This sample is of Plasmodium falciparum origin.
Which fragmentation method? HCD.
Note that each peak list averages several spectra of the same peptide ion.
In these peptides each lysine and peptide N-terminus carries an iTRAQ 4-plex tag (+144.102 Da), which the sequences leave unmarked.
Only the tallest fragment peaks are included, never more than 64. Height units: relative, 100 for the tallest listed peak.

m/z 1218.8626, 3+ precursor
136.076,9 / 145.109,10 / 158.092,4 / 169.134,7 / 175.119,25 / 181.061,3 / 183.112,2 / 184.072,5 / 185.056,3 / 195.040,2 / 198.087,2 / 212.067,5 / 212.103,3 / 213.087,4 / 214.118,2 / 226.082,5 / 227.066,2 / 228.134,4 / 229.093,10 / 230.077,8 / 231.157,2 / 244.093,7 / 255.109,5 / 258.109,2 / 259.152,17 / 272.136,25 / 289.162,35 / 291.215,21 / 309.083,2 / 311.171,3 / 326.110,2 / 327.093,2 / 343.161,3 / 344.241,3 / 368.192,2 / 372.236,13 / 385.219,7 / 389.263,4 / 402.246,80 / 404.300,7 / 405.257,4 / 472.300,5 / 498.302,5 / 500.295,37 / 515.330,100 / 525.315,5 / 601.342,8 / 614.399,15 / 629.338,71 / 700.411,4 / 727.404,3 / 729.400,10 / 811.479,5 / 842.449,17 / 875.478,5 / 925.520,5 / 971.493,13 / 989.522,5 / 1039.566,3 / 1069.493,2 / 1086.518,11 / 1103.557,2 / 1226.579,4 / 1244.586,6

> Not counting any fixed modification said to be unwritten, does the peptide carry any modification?
Yes, list phosphorylation on S16 and oxidation on M24.

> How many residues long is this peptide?
The peptide has 30 residues.

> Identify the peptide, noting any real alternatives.
NIQEVNEDTGPVNEQS(+79.97)DDDNNNNM(+15.99)NVIINR
Estimated probability: 85%
Runners-up: NIQEVNEDT(+79.97)GPVNEQSDDDNNNNM(+15.99)NVIINR (prob. 10%)
These differ only in where the modification sits.

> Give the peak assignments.
175.119: y1 +R | 289.162: y2 +N | 402.246: y3 +I | 515.330: y4 +I | 614.399: y5 +V | 875.478: y7 +M(+15.99)N | 989.522: y8 +N | 1103.557: y9 +N | 259.152: b1 +N | 372.236: b2 +I | 500.295: b3 +Q | 629.338: b4 +E | 842.449: b6 +VN | 971.493: b7 +E | 1086.518: b8 +D | 1244.586: b10 +TG | 158.092: y1-17 | 272.136: y2-17 | 385.219: y3-17 | 498.302: y4-17 | 811.479: y7-64 | 925.520: y8-64 | 1039.566: y9-64 | 1069.493: b8-17 | 1226.579: b10-18 | 231.157: a1 | 344.241: a2 | 472.300: a3 | 601.342: a4 | 214.118: int. VN | 226.082: int. NE-18 | 228.134: int. IN | 229.093: int. NN | 230.077: int. DN | 244.093: int. NE | 258.109: int. QE | 311.171: int. PVN | 343.161: int. EVN | 368.192: int. GPVN | 145.109: cleaved tag

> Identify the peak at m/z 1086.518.
mz=1086.518; ion=b8; description=the first 8 residues (NIQEVNED), charge 1+

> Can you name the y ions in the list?
y1, y2, y3, y4, y5, y7, y8 and y9.